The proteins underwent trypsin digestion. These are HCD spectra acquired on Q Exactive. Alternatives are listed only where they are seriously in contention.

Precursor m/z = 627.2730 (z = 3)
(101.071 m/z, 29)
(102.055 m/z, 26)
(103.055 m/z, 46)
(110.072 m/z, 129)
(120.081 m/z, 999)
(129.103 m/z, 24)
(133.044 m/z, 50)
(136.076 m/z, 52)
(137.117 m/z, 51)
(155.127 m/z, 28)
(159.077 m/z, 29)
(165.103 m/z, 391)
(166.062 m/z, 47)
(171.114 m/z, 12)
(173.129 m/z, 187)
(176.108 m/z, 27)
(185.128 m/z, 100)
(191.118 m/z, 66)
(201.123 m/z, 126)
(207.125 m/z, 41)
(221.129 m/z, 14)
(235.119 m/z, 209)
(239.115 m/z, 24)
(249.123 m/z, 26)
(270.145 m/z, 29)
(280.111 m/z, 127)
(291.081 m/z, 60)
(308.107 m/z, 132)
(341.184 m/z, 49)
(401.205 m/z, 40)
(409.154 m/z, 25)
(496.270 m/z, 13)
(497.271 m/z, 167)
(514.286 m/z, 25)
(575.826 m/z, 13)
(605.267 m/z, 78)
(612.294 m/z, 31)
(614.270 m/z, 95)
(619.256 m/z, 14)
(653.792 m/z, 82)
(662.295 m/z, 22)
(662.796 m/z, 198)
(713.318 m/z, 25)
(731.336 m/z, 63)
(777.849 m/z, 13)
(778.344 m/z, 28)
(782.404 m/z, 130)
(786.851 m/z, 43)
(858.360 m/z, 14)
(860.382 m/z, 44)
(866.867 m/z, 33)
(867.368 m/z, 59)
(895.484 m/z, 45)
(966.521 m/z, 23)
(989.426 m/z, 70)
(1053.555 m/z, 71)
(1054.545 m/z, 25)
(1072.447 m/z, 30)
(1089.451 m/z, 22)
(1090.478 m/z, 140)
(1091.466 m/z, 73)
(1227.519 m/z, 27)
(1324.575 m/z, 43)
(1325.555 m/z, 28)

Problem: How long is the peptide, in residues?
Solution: Residues: 15.

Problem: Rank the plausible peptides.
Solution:
#1 FC[Carbamidomethyl]FTPHTEEGC[Carbamidomethyl]LSER[Label:13C(6)15N(4)] 99%

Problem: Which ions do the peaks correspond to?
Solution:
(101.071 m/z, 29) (unknown)
(102.055 m/z, 26) (imm. E)
(103.055 m/z, 46) (unknown)
(110.072 m/z, 129) (imm. H)
(120.081 m/z, 999) (imm. F)
(129.103 m/z, 24) (unknown)
(133.044 m/z, 50) (imm. C(cam))
(136.076 m/z, 52) (unknown)
(137.117 m/z, 51) (unknown)
(155.127 m/z, 28) (unknown)
(159.077 m/z, 29) (unknown)
(165.103 m/z, 391) (unknown)
(166.062 m/z, 47) (unknown)
(171.114 m/z, 12) (unknown)
(173.129 m/z, 187) (internal LS-CO)
(176.108 m/z, 27) (unknown)
(185.128 m/z, 100) (y(1))
(191.118 m/z, 66) (unknown)
(201.123 m/z, 126) (internal LS)
(207.125 m/z, 41) (internal PH-CO)
(221.129 m/z, 14) (internal FT-CO)
(235.119 m/z, 209) (internal PH)
(239.115 m/z, 24) (internal HT)
(249.123 m/z, 26) (internal FT)
(270.145 m/z, 29) (unknown)
(280.111 m/z, 127) (a(2))
(291.081 m/z, 60) (unknown)
(308.107 m/z, 132) (b(2))
(341.184 m/z, 49) (unknown)
(401.205 m/z, 40) (y(3))
(409.154 m/z, 25) (internal C[Carbamidomethyl]FT)
(496.270 m/z, 13) (y(4)-H2O)
(497.271 m/z, 167) (unknown)
(514.286 m/z, 25) (y(4))
(575.826 m/z, 13) (unknown)
(605.267 m/z, 78) (y(10)-H2O(2+))
(612.294 m/z, 31) (unknown)
(614.270 m/z, 95) (y(10)(2+))
(619.256 m/z, 14) (unknown)
(653.792 m/z, 82) (y(11)-H2O(2+))
(662.295 m/z, 22) (unknown)
(662.796 m/z, 198) (y(11)(2+))
(713.318 m/z, 25) (y(12)(2+))
(731.336 m/z, 63) (y(6))
(777.849 m/z, 13) (y(13)-H2O(2+))
(778.344 m/z, 28) (y(13)-NH3(2+))
(782.404 m/z, 130) (unknown)
(786.851 m/z, 43) (y(13)(2+))
(858.360 m/z, 14) (y(14)-NH3(2+))
(860.382 m/z, 44) (y(7))
(866.867 m/z, 33) (y(14)(2+))
(867.368 m/z, 59) (y(14)(2+) M+1)
(895.484 m/z, 45) (unknown)
(966.521 m/z, 23) (unknown)
(989.426 m/z, 70) (y(8))
(1053.555 m/z, 71) (unknown)
(1054.545 m/z, 25) (unknown)
(1072.447 m/z, 30) (y(9)-H2O)
(1089.451 m/z, 22) (unknown)
(1090.478 m/z, 140) (y(9))
(1091.466 m/z, 73) (unknown)
(1227.519 m/z, 27) (y(10))
(1324.575 m/z, 43) (y(11))
(1325.555 m/z, 28) (unknown)

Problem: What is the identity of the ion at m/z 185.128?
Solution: The ion y(1) gives the peak at m/z 185.128; it corresponds to the last residue (R), charge 1+.

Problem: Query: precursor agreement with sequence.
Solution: The expected m/z is 627.2708, making the error +3.6 ppm.